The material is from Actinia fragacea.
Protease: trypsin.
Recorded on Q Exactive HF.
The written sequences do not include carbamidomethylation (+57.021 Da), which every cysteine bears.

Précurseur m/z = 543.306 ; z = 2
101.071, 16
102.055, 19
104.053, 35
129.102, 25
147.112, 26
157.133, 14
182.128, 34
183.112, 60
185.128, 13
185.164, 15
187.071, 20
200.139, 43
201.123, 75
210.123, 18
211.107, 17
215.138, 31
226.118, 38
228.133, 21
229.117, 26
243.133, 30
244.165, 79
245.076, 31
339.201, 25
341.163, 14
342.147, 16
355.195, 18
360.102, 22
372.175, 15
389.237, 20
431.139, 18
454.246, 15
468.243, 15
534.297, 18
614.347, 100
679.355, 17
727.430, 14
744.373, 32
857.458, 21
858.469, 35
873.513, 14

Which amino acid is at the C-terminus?
K (lysine).

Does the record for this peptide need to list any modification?
None to report.

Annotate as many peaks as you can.
101.07 a1, 102.06 imm(E), 104.05 imm(M), 129.10 y1-H2O, 147.11 y1, 200.14 a2, 210.12 b2-H2O, 211.11 b2-NH3, 228.13 b2, 339.20 internal-LPQ, 341.16 b3-H2O, 342.15 b3-NH3, 389.24 y3, 454.25 b4-H2O, 468.24 internal-PQIE, 534.30 p-H2O 2+, 614.35 y5, 679.36 b6-H2O, 727.43 y6, 858.47 y7

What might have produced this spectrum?
QVMLPQIEK, 0.99

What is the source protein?
Uncharacterized protein LOC116295159 (LOC116295159, A0A6P8HTM5, Actinia tenebrosa), residues 376 to 384.

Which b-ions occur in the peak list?
b2.

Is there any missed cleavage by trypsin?
None.

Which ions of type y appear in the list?
y1, y3, y5, y6 and y7.